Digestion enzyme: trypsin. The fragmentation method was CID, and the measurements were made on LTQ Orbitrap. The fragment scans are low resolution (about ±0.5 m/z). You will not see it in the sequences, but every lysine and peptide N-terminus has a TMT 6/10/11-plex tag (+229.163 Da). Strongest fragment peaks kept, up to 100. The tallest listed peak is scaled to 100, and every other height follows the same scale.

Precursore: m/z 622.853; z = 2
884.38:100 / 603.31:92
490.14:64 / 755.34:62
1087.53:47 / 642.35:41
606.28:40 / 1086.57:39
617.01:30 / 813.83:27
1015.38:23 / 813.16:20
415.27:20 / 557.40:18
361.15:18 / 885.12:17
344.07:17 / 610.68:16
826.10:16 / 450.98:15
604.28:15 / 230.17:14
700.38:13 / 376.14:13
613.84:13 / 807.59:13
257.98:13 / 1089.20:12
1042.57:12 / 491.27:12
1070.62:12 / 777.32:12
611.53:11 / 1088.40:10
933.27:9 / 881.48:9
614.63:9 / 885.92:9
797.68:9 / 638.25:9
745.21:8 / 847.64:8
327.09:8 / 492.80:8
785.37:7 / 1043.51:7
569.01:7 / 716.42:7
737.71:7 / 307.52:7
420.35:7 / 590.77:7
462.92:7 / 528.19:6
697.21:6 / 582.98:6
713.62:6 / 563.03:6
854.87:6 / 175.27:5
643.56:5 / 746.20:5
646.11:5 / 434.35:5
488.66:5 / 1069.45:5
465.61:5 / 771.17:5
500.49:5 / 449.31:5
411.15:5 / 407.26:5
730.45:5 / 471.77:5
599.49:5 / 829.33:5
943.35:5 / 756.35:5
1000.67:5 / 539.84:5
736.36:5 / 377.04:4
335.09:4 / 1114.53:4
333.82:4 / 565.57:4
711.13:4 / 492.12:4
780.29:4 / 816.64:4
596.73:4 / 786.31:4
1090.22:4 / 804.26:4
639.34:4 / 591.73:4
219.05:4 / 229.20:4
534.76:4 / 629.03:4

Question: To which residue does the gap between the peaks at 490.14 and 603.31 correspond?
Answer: A difference of 113.17 is observed; it matches leucine or isoleucine (L/I), residue mass 113.08.

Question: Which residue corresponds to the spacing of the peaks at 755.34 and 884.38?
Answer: A difference of 129.04 is observed; it matches glutamate (E), residue mass 129.04.

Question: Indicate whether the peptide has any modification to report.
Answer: No modifications to list.

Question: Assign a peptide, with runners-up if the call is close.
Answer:
* MEIPIAWR | very strong

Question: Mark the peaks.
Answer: [(344.07, "y2-NH3"), (361.15, "y2 or b1"), (490.14, "b2"), (491.27, "b2 M+1"), (528.19, "y4-NH3"), (603.31, "b3"), (604.28, "b3 M+1"), (613.84, "precursor-H2O 2+"), (642.35, "y5"), (700.38, "b4"), (755.34, "y6"), (756.35, "y6 M+1"), (884.38, "y7"), (1042.57, "a7"), (1070.62, "b7")]

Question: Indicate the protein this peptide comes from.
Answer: Serine/threonine-protein kinase SMG1 (SMG1, Q96Q15), residues 2985 to 2992.